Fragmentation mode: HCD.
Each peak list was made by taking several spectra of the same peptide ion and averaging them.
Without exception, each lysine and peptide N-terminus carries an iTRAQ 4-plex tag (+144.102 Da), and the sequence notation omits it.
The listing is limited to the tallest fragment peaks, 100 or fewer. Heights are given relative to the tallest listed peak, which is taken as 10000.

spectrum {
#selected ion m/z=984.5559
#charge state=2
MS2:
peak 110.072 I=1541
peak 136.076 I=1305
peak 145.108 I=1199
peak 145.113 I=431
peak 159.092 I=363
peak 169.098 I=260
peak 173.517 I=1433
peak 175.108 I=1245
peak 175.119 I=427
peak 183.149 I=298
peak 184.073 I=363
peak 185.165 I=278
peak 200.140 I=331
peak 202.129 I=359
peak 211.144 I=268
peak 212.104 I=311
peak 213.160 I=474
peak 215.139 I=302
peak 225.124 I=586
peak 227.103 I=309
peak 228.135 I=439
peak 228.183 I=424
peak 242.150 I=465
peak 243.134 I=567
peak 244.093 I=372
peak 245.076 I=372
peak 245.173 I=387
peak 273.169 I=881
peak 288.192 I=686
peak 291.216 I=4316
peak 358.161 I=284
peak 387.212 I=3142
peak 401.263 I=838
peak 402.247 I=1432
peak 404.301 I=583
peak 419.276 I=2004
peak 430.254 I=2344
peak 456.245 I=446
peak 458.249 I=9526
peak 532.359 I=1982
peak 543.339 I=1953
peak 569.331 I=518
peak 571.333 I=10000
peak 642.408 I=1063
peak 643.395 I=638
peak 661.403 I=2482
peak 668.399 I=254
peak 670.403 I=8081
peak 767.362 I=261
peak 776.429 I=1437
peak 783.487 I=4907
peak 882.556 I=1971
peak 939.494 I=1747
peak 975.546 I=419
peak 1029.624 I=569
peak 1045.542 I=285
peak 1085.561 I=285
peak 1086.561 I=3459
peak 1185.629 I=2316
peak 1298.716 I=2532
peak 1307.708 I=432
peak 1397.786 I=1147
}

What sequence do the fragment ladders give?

The precursor sits at m/z 984.5559 with charge 2+, so the neutral mass is 1967.097 Da.

y series, C-terminal end first, starting from the mass of water plus a proton (19.018):
y1 291.216: +272.198 = K(+144.10)
y2 419.276: +128.060 = Q
y3 532.359: +113.083 = L/I
y4 661.403: +129.044 = E
y5 776.429: +115.026 = D
y6 939.494: +163.065 = Y
y7 1086.561: +147.067 = F
y8 1185.629: +99.068 = V
y9 1298.716: +113.087 = L/I
y10 1397.786: +99.070 = V
Step from the last y ion to MH+: 570.32 = an unresolved gap

In the b series, reading runs from the N-terminus and begins at a proton (1.007):
b1 202.129: +201.122 = G with the terminal +144.10
b2 273.169: +71.040 = A
b ion 387.212: +114.043 = a mass that would fit N, or G + G
b ion 458.249: +71.037 = A
b ion 571.333: +113.084 = L/I
b ion 670.403: +99.070 = V
b ion 783.487: +113.084 = L/I
b ion 882.556: +99.069 = V
b ion 1029.624: +147.068 = F
b ion 1307.708: +278.084 = a mass that would fit D + Y, or M + M(+15.99)

That gives GA<114.043>ALVLVFYDELQK; these steps do not settle the rest. Mass does not tell L from I, so L stands for either.

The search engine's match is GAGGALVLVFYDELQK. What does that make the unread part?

GG weighs 114.043, for the gap of 114.043.
The whole peptide comes to 1967.097 Da, against 1967.097 measured.

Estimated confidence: confident, 99%
Peak assignments: 291.216 = y1+, 419.276 = y2+, 532.359 = y3+, 661.403 = y4+, 776.429 = y5+, 939.494 = y6+, 1086.561 = y7+, 1185.629 = y8+, 1298.716 = y9+, 1397.786 = y10+, 202.129 = b1+, 273.169 = b2+, 387.212 = b4+, 458.249 = b5+, 571.333 = b6+, 670.403 = b7+, 783.487 = b8+, 882.556 = b9+, 1029.624 = b10+, 1307.708 = b12+, 401.263 = y2-H2O+, 402.247 = y2-NH3+, 643.395 = y4-H2O+, 245.173 = a2+, 430.254 = a5+, 543.339 = a6+, 642.408 = a7+, 975.546 = precursor-H2O++, 185.165 = int. LV-CO, 213.160 = int. LV, 215.139 = int. EL-CO, 225.124 = int. EL-H2O, 242.150 = int. LQ, 243.134 = int. EL, 245.076 = int. DE, 358.161 = int. DEL, 136.076 = Imm-Y, 145.108 = tag ion